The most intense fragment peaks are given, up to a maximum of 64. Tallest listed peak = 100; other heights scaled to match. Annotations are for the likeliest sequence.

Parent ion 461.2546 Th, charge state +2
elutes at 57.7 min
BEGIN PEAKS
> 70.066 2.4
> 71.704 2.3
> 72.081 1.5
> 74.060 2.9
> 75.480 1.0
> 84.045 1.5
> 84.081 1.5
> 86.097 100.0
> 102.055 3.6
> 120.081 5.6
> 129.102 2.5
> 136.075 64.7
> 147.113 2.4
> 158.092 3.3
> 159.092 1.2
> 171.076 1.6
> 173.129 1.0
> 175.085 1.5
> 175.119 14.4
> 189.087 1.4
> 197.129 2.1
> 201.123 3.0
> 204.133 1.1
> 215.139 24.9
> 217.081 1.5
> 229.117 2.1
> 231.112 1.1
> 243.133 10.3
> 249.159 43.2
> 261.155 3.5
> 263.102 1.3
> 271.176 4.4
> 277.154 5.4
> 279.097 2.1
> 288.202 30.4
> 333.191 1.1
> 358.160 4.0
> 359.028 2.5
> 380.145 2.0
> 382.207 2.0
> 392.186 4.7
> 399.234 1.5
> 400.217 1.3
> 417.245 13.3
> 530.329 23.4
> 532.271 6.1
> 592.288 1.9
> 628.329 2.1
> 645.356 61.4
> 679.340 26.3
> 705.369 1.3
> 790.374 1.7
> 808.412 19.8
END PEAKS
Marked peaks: 86.10 [imm. L/I] | 136.08 [imm. Y] | 645.36 [y5] | 249.16 [a2] | 288.20 [y2] | 215.14 [IE-CO internal] | 530.33 [y4] | 808.41 [y6] | 175.12 [y1] | 417.25 [y3] | 243.13 [IE internal] | 277.15 [b2] | 271.18 [y2-NH3] | 358.16 [DIE internal] | 102.06 [imm. E] | 158.09 [y1-NH3] | 201.12 [DI-CO internal] | 279.10 [YD internal] | 628.33 [y5-NH3] | 229.12 [DI internal] | 84.05 [imm. E-H2O] | 399.23 [y3-H2O] | 400.22 [y3-NH3]
Hits:
- LYDIEIR (confidence 99%)
Formula: C42H68N10O13 | Calculated mass: 920.4967 Da | Intensity explained: 83% | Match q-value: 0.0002 | Precursor neutral mass: 920.495 Da

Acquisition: Sample origin: Segatella baroniae B14. Proteins were proteolysed with trypsin. Data were collected with HCD fragmentation on Q Exactive HF.